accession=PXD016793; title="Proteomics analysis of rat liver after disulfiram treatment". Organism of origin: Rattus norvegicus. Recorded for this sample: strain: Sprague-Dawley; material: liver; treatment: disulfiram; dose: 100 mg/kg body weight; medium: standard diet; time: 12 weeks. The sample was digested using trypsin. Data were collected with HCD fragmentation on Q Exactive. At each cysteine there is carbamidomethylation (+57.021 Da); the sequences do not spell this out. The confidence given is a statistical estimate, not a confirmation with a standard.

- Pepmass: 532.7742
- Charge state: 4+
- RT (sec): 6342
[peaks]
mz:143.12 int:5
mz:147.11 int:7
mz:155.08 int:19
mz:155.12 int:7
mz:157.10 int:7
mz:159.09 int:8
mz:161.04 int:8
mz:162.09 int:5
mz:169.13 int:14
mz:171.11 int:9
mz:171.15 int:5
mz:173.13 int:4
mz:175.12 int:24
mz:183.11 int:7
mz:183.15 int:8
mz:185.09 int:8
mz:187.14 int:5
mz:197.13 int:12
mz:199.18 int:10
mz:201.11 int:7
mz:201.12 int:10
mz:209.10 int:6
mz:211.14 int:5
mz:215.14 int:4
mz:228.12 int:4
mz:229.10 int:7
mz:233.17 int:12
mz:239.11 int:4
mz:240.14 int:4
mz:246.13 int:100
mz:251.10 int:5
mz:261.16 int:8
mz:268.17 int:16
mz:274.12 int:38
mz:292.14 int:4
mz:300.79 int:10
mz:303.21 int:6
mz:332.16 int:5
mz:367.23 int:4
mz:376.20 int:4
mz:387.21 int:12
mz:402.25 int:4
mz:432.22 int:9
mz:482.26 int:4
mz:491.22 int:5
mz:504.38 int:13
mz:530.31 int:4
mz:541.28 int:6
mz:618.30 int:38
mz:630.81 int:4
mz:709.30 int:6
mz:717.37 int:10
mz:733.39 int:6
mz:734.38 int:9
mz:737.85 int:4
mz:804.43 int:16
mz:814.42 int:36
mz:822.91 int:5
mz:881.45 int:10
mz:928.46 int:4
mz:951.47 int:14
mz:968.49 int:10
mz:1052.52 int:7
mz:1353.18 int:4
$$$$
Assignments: y1 (175.12), y4 (432.22), y5 (618.30), y6 (717.37), y7 (814.42), y8 (951.47), y9 (1052.52), y11^2 (630.81), y13^2 (737.85), y15^2 (822.91), b2 (274.12), b3 (387.21), b5 (541.28), b18-18^2 (968.49), a2 (246.13), GL-28 internal (143.12), PG internal (155.08), PV-28 internal (169.13), GL internal (171.11), LP-28 internal (183.15), PV internal (197.13), AH internal (209.10), LP internal (211.14), HT internal (239.11), LPG internal (268.17), PGLV internal (367.23), imm. W (159.09)
Call: CILPGLVDAHTHPVWAGER
Conf.: confident, 99%
Modifications: only the fixed ones | Elemental formula: C95H146N28O26S | Calculated mass: 2127.0684 Da | Precursor mass error: -0.3 ppm | Cleavages seen: 13 of 18 | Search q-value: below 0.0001 | Taxon: Rattus norvegicus | Order not fixed by the main ion series: C1-I2, V7-D8, A9-H10, A16-E18